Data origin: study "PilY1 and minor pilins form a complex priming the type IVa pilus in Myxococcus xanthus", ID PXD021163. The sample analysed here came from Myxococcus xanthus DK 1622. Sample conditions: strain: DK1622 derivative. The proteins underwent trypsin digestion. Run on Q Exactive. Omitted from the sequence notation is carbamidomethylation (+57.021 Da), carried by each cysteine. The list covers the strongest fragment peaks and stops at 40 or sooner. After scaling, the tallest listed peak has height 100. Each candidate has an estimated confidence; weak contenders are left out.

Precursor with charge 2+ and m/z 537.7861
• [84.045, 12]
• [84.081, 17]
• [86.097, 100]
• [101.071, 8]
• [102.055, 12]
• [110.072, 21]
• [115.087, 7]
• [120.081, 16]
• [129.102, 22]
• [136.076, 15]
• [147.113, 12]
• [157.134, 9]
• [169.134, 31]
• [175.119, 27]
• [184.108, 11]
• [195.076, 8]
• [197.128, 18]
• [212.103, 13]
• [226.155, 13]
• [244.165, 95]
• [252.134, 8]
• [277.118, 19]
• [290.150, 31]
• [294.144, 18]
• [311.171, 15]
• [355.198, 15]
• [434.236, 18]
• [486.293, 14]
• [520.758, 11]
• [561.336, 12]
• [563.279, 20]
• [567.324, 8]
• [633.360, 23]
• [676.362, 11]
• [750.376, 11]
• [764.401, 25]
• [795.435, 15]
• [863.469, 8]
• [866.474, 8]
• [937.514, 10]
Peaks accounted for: 147.113 y1, 244.165 y2, 486.293 y4, 633.360 y5, 764.401 y6, 863.469 y7, 212.103 b2, 311.171 b3, 129.102 y1-H2O, 226.155 y2-H2O, 355.198 y3-H2O, 195.076 b2-NH3, 294.144 b3-NH3, 184.108 a2, 169.134 int PV-CO, 197.128 int PV, 84.045 imm(E-H2O), 84.081 imm(K-NH3), 86.097 imm(L/I), 102.055 imm(E), 120.081 imm(F)
Proposed sequence: NPVMFLEPK (99%)
Modified residues: none
Calculated mass: 1073.5580 Da
Bonds covered: 6 of 8
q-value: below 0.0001
Protein: 2-oxoisovalerate dehydrogenase complex, E1 component, beta subunit (MXAN_4565, Q1D3P0)
Taxon: Myxococcus xanthus
Precursor neutral mass: 1073.558 Da